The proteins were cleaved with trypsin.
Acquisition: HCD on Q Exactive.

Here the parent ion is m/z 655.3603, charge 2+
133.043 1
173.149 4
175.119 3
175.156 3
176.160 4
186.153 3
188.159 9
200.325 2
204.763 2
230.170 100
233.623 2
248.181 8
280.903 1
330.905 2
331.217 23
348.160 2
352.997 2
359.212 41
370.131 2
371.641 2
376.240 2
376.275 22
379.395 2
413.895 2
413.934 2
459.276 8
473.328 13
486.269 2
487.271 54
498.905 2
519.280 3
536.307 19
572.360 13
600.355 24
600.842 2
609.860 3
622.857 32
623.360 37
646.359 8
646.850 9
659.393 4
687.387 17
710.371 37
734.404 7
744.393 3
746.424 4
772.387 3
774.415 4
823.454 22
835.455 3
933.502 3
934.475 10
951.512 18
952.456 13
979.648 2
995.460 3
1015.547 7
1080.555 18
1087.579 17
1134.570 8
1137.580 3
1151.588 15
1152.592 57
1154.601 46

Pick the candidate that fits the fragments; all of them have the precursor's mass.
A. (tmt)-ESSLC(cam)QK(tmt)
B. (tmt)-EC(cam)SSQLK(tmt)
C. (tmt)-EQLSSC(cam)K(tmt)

Option C, (tmt)-EQLSSC(cam)K(tmt).

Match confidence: very strong, 99%
Peak annotations: imm C(cam) at 133.043 | intact tag at 230.170 | a1 at 331.217 | b1 at 359.212 | y1 at 376.275 | a2 at 459.276 | b2 at 487.271 | y2-NH3 at 519.280 | y2 at 536.307 | a3 at 572.360 | b3 at 600.355 | parent-H2O++ at 646.359 | parent-NH3++ at 646.850 | a4 at 659.393 | b4 at 687.387 | y4 at 710.371 | a5 at 746.424 | b5 at 774.415 | y5 at 823.454 | y6-H2O at 933.502 | y6 at 951.512